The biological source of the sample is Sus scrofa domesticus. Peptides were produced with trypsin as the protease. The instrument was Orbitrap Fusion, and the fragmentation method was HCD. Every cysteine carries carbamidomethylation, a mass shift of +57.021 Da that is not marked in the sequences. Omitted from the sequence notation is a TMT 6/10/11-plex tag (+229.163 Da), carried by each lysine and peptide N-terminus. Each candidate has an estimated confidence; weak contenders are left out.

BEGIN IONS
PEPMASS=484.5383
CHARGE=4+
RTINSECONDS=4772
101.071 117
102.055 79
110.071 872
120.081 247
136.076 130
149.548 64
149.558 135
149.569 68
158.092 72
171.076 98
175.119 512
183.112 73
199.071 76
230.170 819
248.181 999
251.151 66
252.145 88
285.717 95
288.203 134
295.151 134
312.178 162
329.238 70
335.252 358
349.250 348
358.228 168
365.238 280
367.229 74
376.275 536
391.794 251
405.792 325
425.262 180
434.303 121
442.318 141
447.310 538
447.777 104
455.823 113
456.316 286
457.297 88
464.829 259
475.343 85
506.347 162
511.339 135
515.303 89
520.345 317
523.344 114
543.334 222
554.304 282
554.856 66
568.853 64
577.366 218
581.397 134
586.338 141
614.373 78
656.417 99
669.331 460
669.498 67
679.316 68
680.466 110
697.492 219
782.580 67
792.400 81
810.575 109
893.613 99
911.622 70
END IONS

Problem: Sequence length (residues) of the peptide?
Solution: 14 residues.

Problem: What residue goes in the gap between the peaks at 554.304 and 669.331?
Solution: It works out to 115.027, which fits aspartate (D) (residue mass 115.027).

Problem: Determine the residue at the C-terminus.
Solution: It is arginine (R).

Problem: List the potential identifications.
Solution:
- RLVVITQNIDELHR (0.99)

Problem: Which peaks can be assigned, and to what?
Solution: y1 = 175.119; y2 = 312.178; y3 = 425.262; y4 = 554.304; y5 = 669.331; b4 = 697.492; b4++ = 349.250; b5 = 810.575; b5++ = 405.792; b6 = 911.622; b6++ = 456.316; b7++ = 520.345; b8++ = 577.366; y1-NH3 = 158.092; y2-NH3 = 295.151; b3-NH3 = 581.397; b4-NH3 = 680.466; b6-H2O = 893.613; b6-H2O++ = 447.310; b7-H2O++ = 511.339; b8-NH3++ = 568.853; a4 = 669.498; a5 = 782.580; LH internal = 251.151; immonium Q = 101.071; immonium E = 102.055; immonium H = 110.071; intact tag = 230.170

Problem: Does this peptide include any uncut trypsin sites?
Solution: Missed cleavages: 1; C-terminal to R1.